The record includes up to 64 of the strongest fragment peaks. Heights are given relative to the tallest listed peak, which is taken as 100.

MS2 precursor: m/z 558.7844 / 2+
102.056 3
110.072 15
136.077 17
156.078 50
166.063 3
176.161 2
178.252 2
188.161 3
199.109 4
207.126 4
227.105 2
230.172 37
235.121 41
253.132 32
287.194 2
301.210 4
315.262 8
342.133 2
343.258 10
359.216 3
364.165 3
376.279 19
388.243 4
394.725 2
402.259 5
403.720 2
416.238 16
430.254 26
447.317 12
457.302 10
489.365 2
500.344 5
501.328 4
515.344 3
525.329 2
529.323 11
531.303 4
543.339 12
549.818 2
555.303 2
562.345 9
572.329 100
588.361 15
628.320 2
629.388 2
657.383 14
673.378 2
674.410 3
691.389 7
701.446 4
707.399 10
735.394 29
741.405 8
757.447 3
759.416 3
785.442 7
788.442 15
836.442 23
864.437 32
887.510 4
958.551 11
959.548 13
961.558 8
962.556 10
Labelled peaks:
156.078,y1
253.132,y2
343.258,b1
457.302,b2
572.329,b3
735.394,b4
864.437,b5
235.121,y2-H2O
364.165,y3-H2O
555.303,b3-NH3
315.262,a1
707.399,a4
836.442,a5
199.109,EP-CO internal
227.105,EP internal
102.056,E immonium
110.072,H immonium
136.077,Y immonium
230.172,cleaved tag
Proposed sequence: (tmt)-INDYEPH
Confidence: 0.98
Elemental formula: C47[13C]4H74N11[15N]O16; Error: +8.2 ppm; Intensity explained: 59%; Cleavages seen: 6 of 6; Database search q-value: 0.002; From protein: Extracellular solute-binding protein family 5 (Dhaf_0337, B8G0Y5); Location: 397-403; Measured neutral mass: 1115.554 Da; Specificity: one end was not made by the enzyme; Residues the ladder does not order: none

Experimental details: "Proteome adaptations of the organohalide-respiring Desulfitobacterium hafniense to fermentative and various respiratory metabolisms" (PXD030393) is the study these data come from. The specimen is from Desulfitobacterium hafniense DCB-2. Conditions of this sample: strain: DCB-2; material: cells; extract: OFF-Gel peptide fraction; fraction: 01. Enzymatic digestion was performed using trypsin. Note that the data were acquired on Orbitrap Fusion Lumos with HCD fragmentation.